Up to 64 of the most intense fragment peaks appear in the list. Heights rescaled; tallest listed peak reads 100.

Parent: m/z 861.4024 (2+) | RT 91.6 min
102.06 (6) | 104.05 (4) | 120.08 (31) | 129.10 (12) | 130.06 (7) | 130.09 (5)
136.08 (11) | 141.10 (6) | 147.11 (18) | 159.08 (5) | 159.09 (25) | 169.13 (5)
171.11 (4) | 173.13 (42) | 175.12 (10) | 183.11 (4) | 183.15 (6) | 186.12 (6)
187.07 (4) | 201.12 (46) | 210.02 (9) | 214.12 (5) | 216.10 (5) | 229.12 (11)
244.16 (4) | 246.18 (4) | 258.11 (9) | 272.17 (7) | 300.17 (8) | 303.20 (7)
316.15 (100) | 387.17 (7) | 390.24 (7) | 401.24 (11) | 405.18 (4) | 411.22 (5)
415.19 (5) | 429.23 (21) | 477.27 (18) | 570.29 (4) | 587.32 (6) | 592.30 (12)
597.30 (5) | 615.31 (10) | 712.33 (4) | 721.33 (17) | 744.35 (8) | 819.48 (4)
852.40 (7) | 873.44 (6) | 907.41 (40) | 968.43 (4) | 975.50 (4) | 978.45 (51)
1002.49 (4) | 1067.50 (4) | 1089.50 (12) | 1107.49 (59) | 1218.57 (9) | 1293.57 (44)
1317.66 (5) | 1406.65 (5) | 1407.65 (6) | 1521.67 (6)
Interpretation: SLDLWEAWEDSSGVK
Estimated confidence: near certain
Alternative assignments: none found
Modifications: none; Bonds covered: 13 of 14; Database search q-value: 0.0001; Precursor neutral mass: 1720.790 Da
Ions assigned: 316.15 is b3 | 1107.49 is y10 | 978.45 is y9 | 201.12 is b2 | 1293.57 is y11 | 173.13 is a2 | 907.41 is y8 | 159.09 is imm(W) | 429.23 is b4 | 147.11 is y1 | 477.27 is y5 | 721.33 is y7 | 129.10 is y1-18 | 1089.50 is y10-18 | 592.30 is y6 | 401.24 is a4 | 229.12 is int LD | 615.31 is b5 | 744.35 is b6 | 300.17 is int LW | 387.17 is int WEA | 852.40 is parent-18^2 | 390.24 is y4 | 303.20 is y3 | 102.06 is imm(E) | 1521.67 is y13 | 1407.65 is y12 13C | 587.32 is a5 | 130.09 is y1-17 | 597.30 is b5-18 | 415.19 is int DLW | 1406.65 is y12 | 411.22 is b4-18 | 183.11 is b2-18 | 246.18 is y2

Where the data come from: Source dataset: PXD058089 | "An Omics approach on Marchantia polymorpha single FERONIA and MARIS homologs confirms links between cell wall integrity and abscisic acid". Sample organism: Marchantia polymorpha. Experimental condition: run type: fraction series; material: thallus with rhizoids; pooled conditions: Tak-1, Tak-2, Mpfer-1, Mpmri-1; extract: strong cation exchange fractionation; fraction: SCX fraction 7. Protease for the digest: trypsin. How were the spectra acquired? On Q Exactive Plus, using HCD.